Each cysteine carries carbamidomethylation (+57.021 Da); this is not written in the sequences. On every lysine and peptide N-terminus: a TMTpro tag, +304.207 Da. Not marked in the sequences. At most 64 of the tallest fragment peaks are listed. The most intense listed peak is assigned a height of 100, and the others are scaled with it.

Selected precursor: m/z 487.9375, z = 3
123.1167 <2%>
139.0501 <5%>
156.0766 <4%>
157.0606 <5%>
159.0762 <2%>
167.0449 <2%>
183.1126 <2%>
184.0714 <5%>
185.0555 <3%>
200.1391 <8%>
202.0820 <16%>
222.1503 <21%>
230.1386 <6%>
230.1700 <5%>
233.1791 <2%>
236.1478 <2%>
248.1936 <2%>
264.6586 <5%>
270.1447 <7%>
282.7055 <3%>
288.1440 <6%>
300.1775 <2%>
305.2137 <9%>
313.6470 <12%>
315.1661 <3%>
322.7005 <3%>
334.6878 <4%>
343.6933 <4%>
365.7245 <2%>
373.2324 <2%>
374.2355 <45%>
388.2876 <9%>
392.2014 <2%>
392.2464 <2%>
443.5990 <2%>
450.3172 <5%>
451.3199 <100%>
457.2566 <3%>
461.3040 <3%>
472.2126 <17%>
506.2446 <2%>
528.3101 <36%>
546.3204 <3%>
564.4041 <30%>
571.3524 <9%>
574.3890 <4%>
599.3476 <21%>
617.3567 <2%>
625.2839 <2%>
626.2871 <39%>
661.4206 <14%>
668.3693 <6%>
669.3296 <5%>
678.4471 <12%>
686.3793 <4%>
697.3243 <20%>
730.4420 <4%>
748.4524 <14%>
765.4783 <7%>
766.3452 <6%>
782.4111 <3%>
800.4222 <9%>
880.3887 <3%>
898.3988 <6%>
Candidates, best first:
  S[+79.9663]PGASNLK | confident, 99%
PTMs: phosphorylation on S1
Elemental formula: C48[13C]14H107N12[15N]4O21P
Calculated monoisotopic mass: 1460.7885 Da
Explained intensity: 71%
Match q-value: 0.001
Taxon: Homo sapiens
Measured neutral mass: 1460.791 Da
What each peak is: 159.0762 = int(AS), 184.0714 = int(SN-H2O), 202.0820 = int(SN), 282.7055 = y(2)^2+, 305.2137 = intact tag, 315.1661 = int(SNL), 374.2355 = y(4)-H2O^2+, 451.3199 = y(1), 472.2126 = b(1), 528.3101 = b(3)-H3PO4, 564.4041 = y(2), 599.3476 = b(4)-H3PO4, 626.2871 = b(3), 661.4206 = y(3)-NH3, 669.3296 = a(4), 678.4471 = y(3), 686.3793 = b(5)-H3PO4, 697.3243 = b(4), 748.4524 = y(4)-NH3, 765.4783 = y(4), 766.3452 = b(5)-H2O, 800.4222 = b(6)-H3PO4, 880.3887 = b(6)-H2O, 898.3988 = b(6)

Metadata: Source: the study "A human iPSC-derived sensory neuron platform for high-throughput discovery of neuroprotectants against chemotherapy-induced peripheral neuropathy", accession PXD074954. Sample: Homo sapiens. Recorded for this sample: run type: fraction series; extract: Fe-NTA phosphopeptide enrichment; fraction: 10. Digestion protease: trypsin. Run on Orbitrap Ascend, fragmented with HCD.